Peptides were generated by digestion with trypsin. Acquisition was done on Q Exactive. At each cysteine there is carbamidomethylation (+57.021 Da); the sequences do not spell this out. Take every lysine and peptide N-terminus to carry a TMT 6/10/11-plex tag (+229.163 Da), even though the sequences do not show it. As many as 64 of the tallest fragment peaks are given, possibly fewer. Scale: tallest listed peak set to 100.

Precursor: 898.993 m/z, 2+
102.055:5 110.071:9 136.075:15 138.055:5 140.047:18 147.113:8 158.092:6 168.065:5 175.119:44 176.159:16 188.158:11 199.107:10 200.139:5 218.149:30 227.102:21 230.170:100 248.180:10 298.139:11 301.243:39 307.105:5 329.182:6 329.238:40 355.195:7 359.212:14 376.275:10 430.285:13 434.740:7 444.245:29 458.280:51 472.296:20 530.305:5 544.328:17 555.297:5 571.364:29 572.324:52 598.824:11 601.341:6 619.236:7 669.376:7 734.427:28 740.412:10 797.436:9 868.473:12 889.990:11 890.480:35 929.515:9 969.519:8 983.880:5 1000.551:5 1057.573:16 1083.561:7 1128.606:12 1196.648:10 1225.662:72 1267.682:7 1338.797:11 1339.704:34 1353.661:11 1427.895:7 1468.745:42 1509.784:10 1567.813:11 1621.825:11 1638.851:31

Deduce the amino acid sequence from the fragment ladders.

Since the precursor at m/z 898.993 has charge 2+, its neutral mass is 1795.971 Da.

y ladder from the C-terminus, baseline water + proton = 19.018:
y1 175.119: +156.101 = R
y(n) 530.305: +355.186 = a gap, not read here
y(n) 601.341: +71.036 = A
y(n) 929.515: +328.174 = a gap, not read here
y(n) 1000.551: +71.036 = A
y(n) 1057.573: +57.022 = G
y(n) 1128.606: +71.033 = A
y(n) 1225.662: +97.056 = P
y(n) 1339.704: +114.042 = N
y(n) 1468.745: +129.041 = E
Interval from the last y ion to the full peptide (MH+): 328.23 = V with the terminal +229.16

Beginning at a proton (1.007), read the b ions from the N-terminus:
b1 329.238: +328.231 = V with the terminal +229.16
b2 458.280: +129.042 = E
b3 572.324: +114.044 = N
b4 669.376: +97.052 = P
b5 740.412: +71.036 = A
b6 797.436: +57.024 = G
b7 868.473: +71.037 = A
b8 969.519: +101.046 = T
b9 1083.561: +114.042 = N
b10 1196.648: +113.087 = L/I
b11 1267.682: +71.034 = A
b13 1509.784: +242.102 = a gap, perhaps N + Q
Between the last b ion and the whole peptide (MH+ - H2O): 269.18 = a gap, perhaps L/I + R

The complement of y 175.119 lies 113.08 from b 1509.784: L/I

Result: VENPAGATNLA<242.102>LR, incomplete where a mass is shown. Read L as L or I.

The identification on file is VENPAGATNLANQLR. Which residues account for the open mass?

242.102: NQ, 242.102 by calculation
The peptide's calculated mass is 1795.974 Da.

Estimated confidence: 0.99
Peak assignments: y1 = 175.12 | y4 = 530.31 | y5 = 601.34 | y8 = 929.52 | y9 = 1000.55 | y10 = 1057.57 | y11 = 1128.61 | y12 = 1225.66 | y13 = 1339.70 | y14 = 1468.75 | b1 = 329.24 | b2 = 458.28 | b3 = 572.32 | b4 = 669.38 | b5 = 740.41 | b6 = 797.44 | b7 = 868.47 | b8 = 969.52 | b9 = 1083.56 | b10 = 1196.65 | b11 = 1267.68 | b13 = 1509.78 | y1-NH3 = 158.09 | b3-NH3 = 555.30 | a1 = 301.24 | a2 = 430.29 | a3 = 544.33 | prec-H2O^2+ = 889.99 | prec-NH3^2+ = 890.48 | TNL internal = 329.18 | imm E = 102.06 | tag ion = 230.17